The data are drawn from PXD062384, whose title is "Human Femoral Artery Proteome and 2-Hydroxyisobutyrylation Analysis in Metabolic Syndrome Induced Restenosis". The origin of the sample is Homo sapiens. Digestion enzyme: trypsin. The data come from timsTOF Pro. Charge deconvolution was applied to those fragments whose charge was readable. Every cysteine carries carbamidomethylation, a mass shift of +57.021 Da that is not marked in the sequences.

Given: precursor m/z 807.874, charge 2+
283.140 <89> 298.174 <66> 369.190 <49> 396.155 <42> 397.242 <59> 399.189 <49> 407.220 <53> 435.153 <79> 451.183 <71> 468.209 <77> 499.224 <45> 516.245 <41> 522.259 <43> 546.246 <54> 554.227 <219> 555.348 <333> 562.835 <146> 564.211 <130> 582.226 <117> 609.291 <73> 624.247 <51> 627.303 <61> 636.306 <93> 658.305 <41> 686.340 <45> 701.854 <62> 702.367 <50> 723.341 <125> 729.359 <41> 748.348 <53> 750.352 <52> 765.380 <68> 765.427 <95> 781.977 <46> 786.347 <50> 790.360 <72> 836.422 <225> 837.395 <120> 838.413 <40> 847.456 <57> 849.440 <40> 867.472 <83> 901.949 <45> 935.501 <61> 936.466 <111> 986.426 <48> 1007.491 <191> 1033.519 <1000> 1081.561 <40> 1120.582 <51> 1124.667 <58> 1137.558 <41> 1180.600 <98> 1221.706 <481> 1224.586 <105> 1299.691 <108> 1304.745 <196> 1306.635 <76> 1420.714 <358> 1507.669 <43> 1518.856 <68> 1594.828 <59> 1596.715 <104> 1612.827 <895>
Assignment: MTSN(+0.98)FPVDLSDYPK (0.80)
Observed mass: 1613.733 Da
Peaks accounted for:
y4	522.259
y5	609.291
y7	837.395
y8	936.466
y9	1033.519
y10	1180.600
b4	435.153
b5	582.226
b5-H2O	564.211
a5	554.227
internal TSN(+0.98)F	451.183
internal PVDLSD	627.303